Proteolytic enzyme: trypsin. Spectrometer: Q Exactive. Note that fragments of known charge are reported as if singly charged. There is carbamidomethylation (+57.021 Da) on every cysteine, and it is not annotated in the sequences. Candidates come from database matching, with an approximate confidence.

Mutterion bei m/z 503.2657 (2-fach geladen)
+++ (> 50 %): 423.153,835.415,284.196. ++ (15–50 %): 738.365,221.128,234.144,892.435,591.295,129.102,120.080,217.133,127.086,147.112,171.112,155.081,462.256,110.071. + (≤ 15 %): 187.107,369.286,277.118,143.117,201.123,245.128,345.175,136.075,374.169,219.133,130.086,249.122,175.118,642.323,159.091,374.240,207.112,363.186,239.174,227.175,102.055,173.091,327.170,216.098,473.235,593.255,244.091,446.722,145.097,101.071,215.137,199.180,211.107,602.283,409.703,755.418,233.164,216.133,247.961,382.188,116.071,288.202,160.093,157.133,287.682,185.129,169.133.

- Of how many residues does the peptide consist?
  9 residues long.

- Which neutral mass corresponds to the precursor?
  1004.517 Da; that is (m/z − 1.00728) times 2.

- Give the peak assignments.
  102.055 (imm(E)), 120.080 (imm(F)), 129.102 (y1-H2O), 130.086 (y1-NH3), 143.117 (a2), 147.112 (y1), 171.112 (b2), 216.133 (y2-H2O), 234.144 (y2), 345.175 (y3-H2O), 363.186 (y3), 374.169 (internal PFE), 409.703 (y7-NH3++), 446.722 (y8++), 462.256 (y4), 473.235 (internal PFEV), 591.295 (y5), 602.283 (internal PFEVE), 738.365 (y6), 835.415 (y7), 892.435 (y8)

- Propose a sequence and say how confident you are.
  1. IGPFEVESK (prob. 0.99)

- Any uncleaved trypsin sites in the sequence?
  No.